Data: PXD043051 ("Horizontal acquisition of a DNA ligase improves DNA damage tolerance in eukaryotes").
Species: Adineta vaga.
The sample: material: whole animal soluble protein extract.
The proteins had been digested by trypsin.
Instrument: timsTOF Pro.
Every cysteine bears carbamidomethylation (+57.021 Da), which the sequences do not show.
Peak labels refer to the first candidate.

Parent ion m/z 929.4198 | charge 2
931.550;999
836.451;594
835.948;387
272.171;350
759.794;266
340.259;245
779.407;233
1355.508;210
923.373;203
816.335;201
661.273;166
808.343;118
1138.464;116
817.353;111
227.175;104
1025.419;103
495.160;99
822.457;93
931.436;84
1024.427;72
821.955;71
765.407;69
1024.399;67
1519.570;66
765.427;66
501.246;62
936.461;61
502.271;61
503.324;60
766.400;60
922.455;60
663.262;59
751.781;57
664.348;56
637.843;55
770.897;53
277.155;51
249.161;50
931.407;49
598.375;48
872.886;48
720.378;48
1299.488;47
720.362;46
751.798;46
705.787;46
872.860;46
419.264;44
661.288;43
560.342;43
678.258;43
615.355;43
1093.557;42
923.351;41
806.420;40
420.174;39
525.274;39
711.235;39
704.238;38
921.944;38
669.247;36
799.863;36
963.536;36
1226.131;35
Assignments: y2 +PR = 272.171, y4 +ND = 501.246, y5 +C = 661.273, y6 +F = 808.343, y7 +D = 923.373, y8 +T = 1024.427, y9 +N = 1138.464, y11 +GC = 1355.508, y11^2 = 678.258, y12^2 +Y = 759.794, y13^2 +I = 816.335, y14^2 +I = 872.886, b2 +LI = 227.175, b3 +I = 340.259, b4 +Y = 503.324, b5 +G = 560.342, b6 +C = 720.378, y11-H2O^2 = 669.247
Putative IDs:
1) LIIYGCNTDFCNDPR (near certain)
Mass error: +3.5 ppm | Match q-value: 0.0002 | Precursor neutral mass: 1856.825 Da